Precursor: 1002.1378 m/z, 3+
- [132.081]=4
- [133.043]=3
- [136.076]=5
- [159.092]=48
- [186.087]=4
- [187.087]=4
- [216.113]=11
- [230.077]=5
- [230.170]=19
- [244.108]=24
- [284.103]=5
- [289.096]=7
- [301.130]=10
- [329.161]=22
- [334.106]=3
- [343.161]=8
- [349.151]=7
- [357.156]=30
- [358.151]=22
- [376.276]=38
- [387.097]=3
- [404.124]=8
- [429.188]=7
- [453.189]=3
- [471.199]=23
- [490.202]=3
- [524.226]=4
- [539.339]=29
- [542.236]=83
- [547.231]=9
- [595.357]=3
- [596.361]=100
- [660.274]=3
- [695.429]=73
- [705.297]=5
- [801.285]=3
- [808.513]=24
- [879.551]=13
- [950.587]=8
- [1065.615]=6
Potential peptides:
- [Acetyl]-AGWNAYIDNLM[Oxidation]ADGTC[Carbamidomethyl]QDAAIVGYK[TMT6plex], 0.99
Molecular formula: C128[13C]4H199N32[15N]O43S2; Monoisotopic mass: 3003.3945 Da; Precursor mass error: -1.0 ppm; Intensity explained: 94%; Bond coverage: 12 of 24; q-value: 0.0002; Protein's organism: Homo sapiens; Neutral mass: 3003.392 Da
Peak annotations: Imm-C(cam) 133.043 | Imm-Y 136.076 | Imm-W 159.092 | NA internal 186.087 | GW-CO internal 216.113 | DN internal 230.077 | intact tag 230.170 | GW internal 244.108 | C[Carbamidomethyl]Q internal 289.096 | WN internal 301.130 | a3 329.161 | M[Oxidation]AD internal 334.106 | IDN internal 343.161 | NAY internal 349.151 | b3 357.156 | GWN internal 358.151 | y1 376.276 | C[Carbamidomethyl]QD internal 404.124 | GWNA internal 429.188 | b4-H2O 453.189 | b4 471.199 | b5-H2O 524.226 | y2 539.339 | b5 542.236 | y3 596.361 | y4 695.429 | b6 705.297 | y5 808.513 | y6 879.551 | y7 950.587 | y8 1065.615

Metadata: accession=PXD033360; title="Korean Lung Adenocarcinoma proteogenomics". Sample species: Homo sapiens. Digestion of the proteins employed trypsin. Fragmentation by HCD; spectra measured on Q Exactive.